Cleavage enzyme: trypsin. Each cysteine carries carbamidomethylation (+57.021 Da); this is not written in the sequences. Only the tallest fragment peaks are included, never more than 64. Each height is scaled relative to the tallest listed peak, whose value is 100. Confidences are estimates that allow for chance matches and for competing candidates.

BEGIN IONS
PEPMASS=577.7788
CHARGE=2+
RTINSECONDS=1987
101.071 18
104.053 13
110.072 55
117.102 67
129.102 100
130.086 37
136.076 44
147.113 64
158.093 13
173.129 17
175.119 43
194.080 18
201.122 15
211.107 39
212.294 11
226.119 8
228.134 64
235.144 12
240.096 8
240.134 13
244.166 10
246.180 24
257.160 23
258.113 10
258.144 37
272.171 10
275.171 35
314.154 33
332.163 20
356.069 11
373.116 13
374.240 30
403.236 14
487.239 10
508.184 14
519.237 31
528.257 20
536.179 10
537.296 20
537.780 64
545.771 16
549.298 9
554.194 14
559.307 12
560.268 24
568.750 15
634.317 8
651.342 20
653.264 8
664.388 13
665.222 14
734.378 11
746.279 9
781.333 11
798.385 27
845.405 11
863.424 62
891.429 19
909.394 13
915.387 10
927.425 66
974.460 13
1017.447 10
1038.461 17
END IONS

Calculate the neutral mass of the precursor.
The calculation (m/z − 1.00728) × 2 returns 1153.543 Da.

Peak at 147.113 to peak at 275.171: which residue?
The difference is 128.058, which corresponds to glutamine (Q), residue mass 128.059.

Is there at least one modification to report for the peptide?
Yes (oxidation on M4).

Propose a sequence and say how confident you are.
#1 VQEM[Oxidation]NYVQK, 99%

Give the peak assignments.
147.113 y1, 275.171 y2, 374.240 y3, 537.296 y4, 651.342 y5, 798.385 y6, 927.425 y7, 228.134 b2, 129.102 y1-H2O, 130.086 y1-NH3, 257.160 y2-H2O, 258.144 y2-NH3, 634.317 y5-NH3, 734.378 y6-CH4SO, 863.424 y7-CH4SO, 1038.461 y8-NH3, 519.237 y8-H2O^2, 211.107 b2-NH3, 554.194 internal EM[Oxidation]NY, 101.071 Q immonium, 104.053 M immonium, 136.076 Y immonium

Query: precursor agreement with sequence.
Using the theoretical m/z of 577.7792, one obtains an error of -0.6 ppm.

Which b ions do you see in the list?
b2.